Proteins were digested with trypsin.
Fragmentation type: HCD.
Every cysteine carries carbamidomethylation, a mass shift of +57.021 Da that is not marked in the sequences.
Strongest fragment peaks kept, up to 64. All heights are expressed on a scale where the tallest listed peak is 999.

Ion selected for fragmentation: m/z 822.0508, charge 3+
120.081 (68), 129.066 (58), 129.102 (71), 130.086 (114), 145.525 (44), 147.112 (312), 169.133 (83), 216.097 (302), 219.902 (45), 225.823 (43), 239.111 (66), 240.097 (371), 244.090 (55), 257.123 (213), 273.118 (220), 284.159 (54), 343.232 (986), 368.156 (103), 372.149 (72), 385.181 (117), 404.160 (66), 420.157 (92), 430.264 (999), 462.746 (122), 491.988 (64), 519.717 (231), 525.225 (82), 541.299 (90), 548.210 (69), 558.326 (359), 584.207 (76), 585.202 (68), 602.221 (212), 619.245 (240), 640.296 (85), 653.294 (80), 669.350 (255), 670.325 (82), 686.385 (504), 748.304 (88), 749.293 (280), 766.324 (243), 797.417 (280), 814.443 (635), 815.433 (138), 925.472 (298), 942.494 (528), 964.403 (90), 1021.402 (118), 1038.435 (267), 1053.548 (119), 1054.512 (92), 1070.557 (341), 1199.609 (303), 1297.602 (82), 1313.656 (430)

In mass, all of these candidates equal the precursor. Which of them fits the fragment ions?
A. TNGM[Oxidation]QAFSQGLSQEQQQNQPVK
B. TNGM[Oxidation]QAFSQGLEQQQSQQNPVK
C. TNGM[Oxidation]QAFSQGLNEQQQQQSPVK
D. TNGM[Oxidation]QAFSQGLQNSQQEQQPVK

C, that is, TNGM[Oxidation]QAFSQGLNEQQQQQSPVK.

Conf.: almost certain
Peaks accounted for: 120.081 (F immonium), 129.102 (y1-H2O), 130.086 (y1-NH3), 147.112 (y1), 216.097 (b2), 257.123 (internal QQ), 273.118 (b3), 284.159 (internal SPV), 343.232 (y3), 372.149 (internal NEQ), 385.181 (internal QQQ), 404.160 (internal GM[Oxidation]QA), 420.157 (b4), 430.264 (y4), 462.746 (y8-H2O^2), 541.299 (y5-NH3), 548.210 (b5), 558.326 (y5), 602.221 (b6-NH3), 619.245 (b6), 669.350 (y6-NH3), 686.385 (y6), 748.304 (b7-H2O), 749.293 (b7-NH3), 766.324 (b7), 797.417 (y7-NH3), 814.443 (y7), 925.472 (y8-NH3), 942.494 (y8), 1021.402 (b10-NH3), 1038.435 (b10), 1053.548 (y9-NH3), 1070.557 (y9), 1199.609 (y10), 1313.656 (y11)